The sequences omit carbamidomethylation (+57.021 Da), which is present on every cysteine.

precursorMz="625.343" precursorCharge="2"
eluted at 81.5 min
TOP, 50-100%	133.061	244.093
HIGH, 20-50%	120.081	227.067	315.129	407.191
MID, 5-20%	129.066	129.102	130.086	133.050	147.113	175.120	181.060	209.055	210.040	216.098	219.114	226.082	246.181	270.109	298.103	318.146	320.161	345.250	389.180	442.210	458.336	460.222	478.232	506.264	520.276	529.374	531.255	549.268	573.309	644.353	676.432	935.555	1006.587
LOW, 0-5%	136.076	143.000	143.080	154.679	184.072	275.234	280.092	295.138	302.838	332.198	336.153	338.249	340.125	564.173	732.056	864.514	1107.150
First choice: DQAASTFAIVVK
Reliability: firm
Not ruled out: none close
Formula: C56H92N14O18; Share of listed intensity explained: 60%; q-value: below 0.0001; Protein's organism: Proteus mirabilis; Observed mass: 1248.671 Da
Annotated peaks:
244.093,b2
315.129,b3
227.067,b2-NH3
407.191,ASTF internal
120.081,imm F
147.113,y1
246.181,y2
226.082,b2-H2O
345.250,y3
298.103,b3-NH3
216.098,a2
129.102,y1-H2O
130.086,y1-NH3
320.161,TFA internal
458.336,y4
1006.587,y10
318.146,STF-H2O internal
219.114,FA internal
935.555,y9
529.374,y5
676.432,y6
864.514,y8
336.153,STF internal
332.198,FAI internal
143.080,AA internal

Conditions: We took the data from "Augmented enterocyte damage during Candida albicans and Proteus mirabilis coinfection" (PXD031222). Organisms in this study: Candida albicans and Proteus mirabilis HI4320. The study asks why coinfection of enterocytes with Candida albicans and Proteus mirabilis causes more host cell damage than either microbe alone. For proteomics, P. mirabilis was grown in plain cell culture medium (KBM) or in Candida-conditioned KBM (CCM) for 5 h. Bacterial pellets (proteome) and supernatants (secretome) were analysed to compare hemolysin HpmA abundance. Experimental condition: strain: HI4320; medium: KBM cell culture medium; treatment: none (unconditioned medium); time: 5 h. Protease: trypsin. What were the spectra measured on? Q Exactive HF.